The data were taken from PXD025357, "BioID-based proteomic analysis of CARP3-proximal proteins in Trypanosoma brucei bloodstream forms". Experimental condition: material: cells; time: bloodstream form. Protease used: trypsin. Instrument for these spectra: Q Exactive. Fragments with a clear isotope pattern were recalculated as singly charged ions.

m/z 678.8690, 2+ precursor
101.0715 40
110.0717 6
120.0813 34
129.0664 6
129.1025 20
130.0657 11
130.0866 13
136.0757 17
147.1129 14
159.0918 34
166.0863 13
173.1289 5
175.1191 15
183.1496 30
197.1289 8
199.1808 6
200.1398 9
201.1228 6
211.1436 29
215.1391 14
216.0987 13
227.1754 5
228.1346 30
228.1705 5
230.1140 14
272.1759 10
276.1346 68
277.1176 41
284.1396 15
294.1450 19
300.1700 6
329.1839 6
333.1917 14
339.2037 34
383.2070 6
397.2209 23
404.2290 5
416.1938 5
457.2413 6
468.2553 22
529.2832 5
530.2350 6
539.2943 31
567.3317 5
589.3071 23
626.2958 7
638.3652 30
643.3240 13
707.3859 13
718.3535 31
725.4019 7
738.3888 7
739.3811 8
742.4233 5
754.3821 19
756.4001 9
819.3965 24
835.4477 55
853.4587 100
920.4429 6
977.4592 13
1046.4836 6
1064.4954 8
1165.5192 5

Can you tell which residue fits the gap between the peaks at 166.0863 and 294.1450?
Peak-to-peak difference 128.0587; matches glutamine (Q), residue mass 128.0586.

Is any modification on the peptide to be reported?
No reportable modification.

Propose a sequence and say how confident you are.
VPWLAASQPLQF
Chance of being right: 99%

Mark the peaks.
101.0715 (Q immonium), 120.0813 (F immonium), 159.0918 (W immonium), 166.0863 (y1+), 197.1289 (b2+), 230.1140 (int AAS), 276.1346 (y2-H2O+), 277.1176 (y2-NH3+), 294.1450 (y2+), 339.2037 (int QPL), 383.2070 (b3+), 397.2209 (int PWL), 539.2943 (int PWLAA), 567.3317 (b5+), 638.3652 (b6+), 707.3859 (b7-H2O+), 725.4019 (b7+), 835.4477 (b8-H2O+), 853.4587 (b8+)

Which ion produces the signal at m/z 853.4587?
The ion observed at m/z 853.4587 is b8+. It represents the first 8 residues (VPWLAASQ), charge 1+.